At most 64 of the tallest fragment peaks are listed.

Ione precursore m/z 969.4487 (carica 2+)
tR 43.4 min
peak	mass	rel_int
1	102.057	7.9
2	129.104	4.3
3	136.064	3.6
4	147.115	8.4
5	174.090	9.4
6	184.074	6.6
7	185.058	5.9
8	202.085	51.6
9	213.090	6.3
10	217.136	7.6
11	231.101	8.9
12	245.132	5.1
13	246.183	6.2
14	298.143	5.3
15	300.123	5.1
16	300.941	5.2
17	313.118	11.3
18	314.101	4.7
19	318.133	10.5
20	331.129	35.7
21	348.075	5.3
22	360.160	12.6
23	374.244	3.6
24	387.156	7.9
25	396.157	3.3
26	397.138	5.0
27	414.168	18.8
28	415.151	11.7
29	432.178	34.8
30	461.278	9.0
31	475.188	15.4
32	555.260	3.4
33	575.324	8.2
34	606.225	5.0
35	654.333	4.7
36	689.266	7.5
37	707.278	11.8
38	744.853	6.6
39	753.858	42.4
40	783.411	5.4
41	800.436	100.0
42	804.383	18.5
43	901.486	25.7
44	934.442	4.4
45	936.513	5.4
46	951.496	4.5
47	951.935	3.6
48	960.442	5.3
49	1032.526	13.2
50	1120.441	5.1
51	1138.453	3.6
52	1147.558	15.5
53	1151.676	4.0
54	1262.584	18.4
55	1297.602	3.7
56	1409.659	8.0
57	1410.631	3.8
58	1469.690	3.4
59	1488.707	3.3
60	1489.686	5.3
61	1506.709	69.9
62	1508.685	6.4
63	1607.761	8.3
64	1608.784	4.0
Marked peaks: 102.057 is imm(E) | 129.104 is y(1)-H2O | 147.115 is y(1) | 174.090 is a(2) | 184.074 is b(2)-H2O | 185.058 is b(2)-NH3 | 202.085 is b(2) | 213.090 is int. ET-H2O | 217.136 is int. PF-CO | 231.101 is int. ET | 245.132 is int. PF | 246.183 is y(2) | 300.123 is int. SET-H2O | 313.118 is b(3)-H2O | 314.101 is b(3)-NH3 | 318.133 is int. SET | 331.129 is b(3) | 360.160 is int. PFD | 374.244 is y(3) | 414.168 is b(4)-H2O | 415.151 is b(4)-NH3 | 432.178 is b(4) | 461.278 is y(4) | 475.188 is int. PFDD | 555.260 is int. PQNSQ | 575.324 is y(5) | 654.333 is int. PQNSQV | 707.278 is int. PFDDMT | 744.853 is y(13)-H2O(2+) | 753.858 is y(13)(2+) | 783.411 is y(7)-NH3 | 800.436 is y(7) | 804.383 is y(14)(2+) | 901.486 is y(8) | 960.442 is prec-H2O(2+) | 1032.526 is y(9) | 1120.441 is b(10)-H2O | 1138.453 is b(10) | 1147.558 is y(10) | 1262.584 is y(11) | 1409.659 is y(12) | 1488.707 is y(13)-H2O | 1489.686 is y(13)-NH3 | 1506.709 is y(13) | 1607.761 is y(14)
Interpretation: NSETPFDDMTPQNSQVK, very strong
Modified residues: none
Molecular formula: C80H124N22O32S
Theoretical neutral mass: 1936.8473 Da
Intensity explained: 88%
Cleavages seen: 14 of 16
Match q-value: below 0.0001

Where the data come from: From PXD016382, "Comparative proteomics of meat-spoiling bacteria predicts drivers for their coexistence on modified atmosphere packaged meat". Conditions of this sample: material: bacterial cells; medium: meat simulation medium; time: exponential growth phase. Protease: trypsin. The fragmentation method was HCD, and the measurements were made on Q Exactive HF-X.